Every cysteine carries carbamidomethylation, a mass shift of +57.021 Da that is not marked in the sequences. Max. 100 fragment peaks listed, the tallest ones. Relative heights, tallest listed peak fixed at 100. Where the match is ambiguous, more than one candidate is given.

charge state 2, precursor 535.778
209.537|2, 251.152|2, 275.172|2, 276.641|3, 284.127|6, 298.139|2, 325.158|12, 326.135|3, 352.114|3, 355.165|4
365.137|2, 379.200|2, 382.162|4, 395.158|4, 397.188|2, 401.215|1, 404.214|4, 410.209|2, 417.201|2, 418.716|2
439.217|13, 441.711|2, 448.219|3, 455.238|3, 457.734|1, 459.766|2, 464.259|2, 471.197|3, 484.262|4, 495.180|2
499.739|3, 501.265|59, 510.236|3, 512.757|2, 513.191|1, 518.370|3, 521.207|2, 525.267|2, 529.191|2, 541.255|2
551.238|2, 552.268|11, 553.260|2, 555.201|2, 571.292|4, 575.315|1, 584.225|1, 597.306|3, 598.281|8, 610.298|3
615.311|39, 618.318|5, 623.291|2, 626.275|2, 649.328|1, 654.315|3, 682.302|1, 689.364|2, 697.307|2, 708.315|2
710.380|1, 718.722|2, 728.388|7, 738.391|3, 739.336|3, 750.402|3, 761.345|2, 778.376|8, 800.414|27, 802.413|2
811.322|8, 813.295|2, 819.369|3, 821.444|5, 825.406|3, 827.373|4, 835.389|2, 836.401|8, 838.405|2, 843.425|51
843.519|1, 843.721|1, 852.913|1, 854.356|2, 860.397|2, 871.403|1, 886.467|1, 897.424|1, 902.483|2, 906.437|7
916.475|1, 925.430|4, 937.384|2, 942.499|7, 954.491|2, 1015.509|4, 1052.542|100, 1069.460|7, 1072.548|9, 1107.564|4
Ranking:
1. QVDLNPEGAK [99%]
PTMs: none; Intensity explained: 42%; Bonds covered: 7 of 9; Protein match: Alanine--tRNA ligase (alaS, A5FIP9); Protein positions: 783-792; Stretches of unproven order: G8-K10
Assignments: 275.172 y3, 284.127 internal PEG, 326.135 b3-NH3, 355.165 internal PEGA, 404.214 y4, 439.217 b4-NH3, 501.265 y5, 552.268 b5-H2O, 553.260 b5-NH3, 597.306 y6-H2O, 598.281 y6-NH3, 615.311 y6, 649.328 b6-H2O, 710.380 y7-H2O, 728.388 y7, 778.376 b7-H2O, 825.406 y8-H2O, 835.389 b8-H2O, 843.425 y8, 906.437 b9-H2O, 942.499 y9

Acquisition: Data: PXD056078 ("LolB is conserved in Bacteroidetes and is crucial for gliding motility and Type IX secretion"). Species sampled: Flavobacterium johnsoniae. The proteins underwent trypsin digestion. Data acquired on timsTOF Pro.